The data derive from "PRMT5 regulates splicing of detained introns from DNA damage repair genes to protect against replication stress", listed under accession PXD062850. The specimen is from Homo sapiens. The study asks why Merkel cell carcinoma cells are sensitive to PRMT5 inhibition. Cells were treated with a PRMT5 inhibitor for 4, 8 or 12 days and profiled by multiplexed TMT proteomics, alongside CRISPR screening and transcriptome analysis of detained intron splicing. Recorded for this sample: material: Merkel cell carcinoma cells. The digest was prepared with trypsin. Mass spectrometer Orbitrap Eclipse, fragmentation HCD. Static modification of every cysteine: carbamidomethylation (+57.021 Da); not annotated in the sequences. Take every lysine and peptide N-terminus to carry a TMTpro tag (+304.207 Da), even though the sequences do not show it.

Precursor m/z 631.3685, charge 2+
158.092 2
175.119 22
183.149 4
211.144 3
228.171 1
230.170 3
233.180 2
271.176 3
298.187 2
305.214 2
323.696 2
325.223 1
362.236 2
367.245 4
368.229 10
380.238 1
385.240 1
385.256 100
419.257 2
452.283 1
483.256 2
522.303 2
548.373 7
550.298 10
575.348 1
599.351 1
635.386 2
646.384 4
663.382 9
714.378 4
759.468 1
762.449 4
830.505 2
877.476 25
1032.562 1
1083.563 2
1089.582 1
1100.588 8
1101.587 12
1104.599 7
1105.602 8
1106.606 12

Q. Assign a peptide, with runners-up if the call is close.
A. GGMIVDPLR 99%

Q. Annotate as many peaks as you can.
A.
- y(1)-NH3, 158.092
- y(1), 175.119
- internal-PL-CO, 183.149
- internal-PL, 211.144
- y(2)-NH3, 271.176
- tag ion, 305.214
- b(1), 362.236
- y(3)-H2O, 367.245
- y(3)-NH3, 368.229
- y(3), 385.256
- b(2), 419.257
- y(4)-NH3, 483.256
- a(3), 522.303
- b(3), 550.298
- y(5), 599.351
- a(4), 635.386
- b(4), 663.382
- b(5), 762.449
- b(6), 877.476

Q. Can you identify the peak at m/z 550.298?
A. The ion observed at m/z 550.298 is b(3). It represents the first 3 residues (GGM), charge 1+.

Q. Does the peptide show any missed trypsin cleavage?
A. No, none.

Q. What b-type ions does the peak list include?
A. b1, b2, b3, b4, b5 and b6.